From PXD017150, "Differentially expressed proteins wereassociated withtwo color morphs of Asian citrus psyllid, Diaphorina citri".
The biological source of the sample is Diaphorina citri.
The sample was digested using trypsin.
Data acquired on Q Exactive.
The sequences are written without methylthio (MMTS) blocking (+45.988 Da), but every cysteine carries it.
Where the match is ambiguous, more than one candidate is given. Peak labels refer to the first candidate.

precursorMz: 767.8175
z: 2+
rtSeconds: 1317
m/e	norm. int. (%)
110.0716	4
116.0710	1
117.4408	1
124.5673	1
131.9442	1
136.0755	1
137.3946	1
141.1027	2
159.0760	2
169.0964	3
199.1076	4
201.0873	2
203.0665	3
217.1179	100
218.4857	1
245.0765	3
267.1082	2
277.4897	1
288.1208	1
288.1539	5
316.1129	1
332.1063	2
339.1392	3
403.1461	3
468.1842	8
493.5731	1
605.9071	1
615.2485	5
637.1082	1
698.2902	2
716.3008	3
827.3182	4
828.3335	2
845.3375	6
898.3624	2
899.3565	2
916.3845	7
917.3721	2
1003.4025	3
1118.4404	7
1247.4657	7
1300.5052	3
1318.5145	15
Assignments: y2 (217.1179); b12 (1318.5145); b4 (468.1842); b10 (1118.4404); b8 (916.3845); b11 (1247.4657); b7 (845.3375); y3 (288.1539); b5 (615.2485); y2-H2O (199.1076); H immonium (110.0716); b7-H2O (827.3182); b6 (716.3008); DE internal (245.0765); AP internal (169.0964); b3 (339.1392); SD internal (203.0665); b9 (1003.4025); b12-H2O (1300.5052); EASD internal (403.1461); EA internal (201.0873); b8-NH3 (899.3565); AP-CO internal (141.1027); b6-H2O (698.2902); SDE internal (332.1063); HE internal (267.1082); AS internal (159.0760); b8-H2O (898.3624); DEA internal (316.1129)
Peptide matches:
* NSHEFTEASDEAPT (prob. 99%)
Modified residues: none
Molecular formula: C63H91N17O28
Precursor error: -1.0 ppm
Share of listed intensity explained: 92%
Bonds covered: 10 of 13
From protein: Allergen Cr-PI (LOC103514781, A0A1S4EI64)
Residues: 838-851
Organism: Diaphorina citri
Precursor neutral mass: 1533.620 Da
Order not shown by the fragments: N1-H3, P13-T14